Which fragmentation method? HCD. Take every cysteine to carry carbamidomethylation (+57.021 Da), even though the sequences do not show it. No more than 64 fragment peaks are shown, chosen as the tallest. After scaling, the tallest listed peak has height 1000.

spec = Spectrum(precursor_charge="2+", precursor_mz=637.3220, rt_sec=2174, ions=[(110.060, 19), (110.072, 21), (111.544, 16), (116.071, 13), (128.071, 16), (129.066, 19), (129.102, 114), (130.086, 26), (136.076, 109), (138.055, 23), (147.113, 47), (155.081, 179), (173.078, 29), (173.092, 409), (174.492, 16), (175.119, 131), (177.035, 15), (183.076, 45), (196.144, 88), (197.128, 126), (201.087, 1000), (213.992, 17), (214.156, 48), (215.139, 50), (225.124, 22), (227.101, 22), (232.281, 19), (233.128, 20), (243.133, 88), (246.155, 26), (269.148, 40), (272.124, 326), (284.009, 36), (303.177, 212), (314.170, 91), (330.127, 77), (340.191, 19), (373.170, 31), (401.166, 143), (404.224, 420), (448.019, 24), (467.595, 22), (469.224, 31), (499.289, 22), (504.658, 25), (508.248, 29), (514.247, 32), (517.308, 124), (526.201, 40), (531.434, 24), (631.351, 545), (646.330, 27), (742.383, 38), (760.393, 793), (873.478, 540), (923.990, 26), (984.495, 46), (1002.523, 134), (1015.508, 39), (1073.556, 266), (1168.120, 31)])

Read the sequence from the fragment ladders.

Precursor m/z = 637.3220, charge = 2+, neutral mass = 1272.629 Da.

The y series goes from the C-terminus, and its starting value is water plus a proton (19.018):
y1 175.119: +156.101 = R
y2 246.155: +71.036 = A
y3 303.177: +57.022 = G
y4 404.224: +101.047 = T
y5 517.308: +113.084 = L/I
y6 631.351: +114.043 = N
y7 760.393: +129.042 = E
y8 873.478: +113.085 = L/I
y9 1002.523: +129.045 = E
y10 1073.556: +71.033 = A
Delta mass, final y ion to intact peptide (MH+): 200.08 = possibly A + E (order not shown)

b ladder as read from the N-terminus, with a proton (1.007) as the base:
b2 201.087: +200.080 = possibly A + E (order not shown)
b3 272.124: +71.037 = A
b4 401.166: +129.042 = E
b5 514.247: +113.081 = L/I

Partial sequence: {200.080}AELENLTGAR. L stands for leucine or isoleucine, which have the same mass.

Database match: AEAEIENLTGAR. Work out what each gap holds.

AE accounts for the 200.080 gap (calc. 200.080).
The peptide's calculated mass is 1272.631 Da.

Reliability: confident, 99%
Peaks accounted for:
b2	201.087
y7	760.393
y6	631.351
y8	873.478
y4	404.224
a2	173.092
b3	272.124
y10	1073.556
y3	303.177
b4	401.166
y9	1002.523
y1	175.119
LT-H2O internal	197.128
y5	517.308
AEI internal	314.170
EI internal	243.133
EAE internal	330.127
LT internal	215.139
b2-H2O	183.076
y7-H2O	742.383
b5	514.247
a4	373.170
y2	246.155
EI-H2O internal	225.124
GA internal	129.066